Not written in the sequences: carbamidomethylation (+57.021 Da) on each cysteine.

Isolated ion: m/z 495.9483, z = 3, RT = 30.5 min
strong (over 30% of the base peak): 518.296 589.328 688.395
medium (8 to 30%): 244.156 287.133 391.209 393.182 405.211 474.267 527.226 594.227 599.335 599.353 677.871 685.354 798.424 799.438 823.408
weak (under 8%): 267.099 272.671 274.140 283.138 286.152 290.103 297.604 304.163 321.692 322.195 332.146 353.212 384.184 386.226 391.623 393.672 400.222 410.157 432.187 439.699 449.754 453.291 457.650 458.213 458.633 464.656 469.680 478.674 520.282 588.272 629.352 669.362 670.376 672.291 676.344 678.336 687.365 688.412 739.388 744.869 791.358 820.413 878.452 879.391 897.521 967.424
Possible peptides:
* LDKLEAQVALTER (prob. 99%)
PTMs: none
Matched intensity: 52%
Bond coverage: 8 of 12
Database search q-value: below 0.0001
Protein match: Methyltransferase (CCNA_01748, A0A0H3C8W5)
Location: 51-63
Organism: Caulobacter vibrioides
Observed mass: 1484.823 Da
Order not shown by the fragments: L1-D2, K3-E5, E12-R13
Peak labels:
- 304.163: y2 +ER
- 405.211: y3 +T
- 518.296: y4 +L
- 589.328: y5 +A
- 688.395: y6 +V
- 629.352: y11^2
- 599.335: b5
- 670.376: b6 +A
- 798.424: b7 +Q
- 897.521: b8 +V
- 286.152: y2-H2O
- 287.133: y2-NH3
- 799.438: y7-NH3
- 400.222: y7-NH3^2
- 677.871: y12-H2O^2
- 391.209: b7-NH3^2

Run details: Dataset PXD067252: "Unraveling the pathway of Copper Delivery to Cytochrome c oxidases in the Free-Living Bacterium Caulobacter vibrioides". The sample was prepared from Caulobacter vibrioides NA1000. Experimental condition: strain: NA1000; material: whole cells. Protease: trypsin. Data acquired on timsTOF Pro.